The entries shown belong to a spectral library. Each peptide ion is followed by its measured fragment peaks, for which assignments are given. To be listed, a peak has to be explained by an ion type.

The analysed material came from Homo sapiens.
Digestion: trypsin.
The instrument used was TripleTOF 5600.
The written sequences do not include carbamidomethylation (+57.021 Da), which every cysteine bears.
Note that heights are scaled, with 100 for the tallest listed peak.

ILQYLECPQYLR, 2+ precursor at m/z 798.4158
86.099	40	Imm-L/I
175.121	34	y1
199.186	41	a2
227.178	36	b2
355.236	23	b3
676.392	100	y5
676.832	29	y10-NH3++
836.425	93	y6
965.464	63	y7
1078.548	57	y8
1352.654	40	y10-NH3
1369.675	48	y10
Match probability: 99%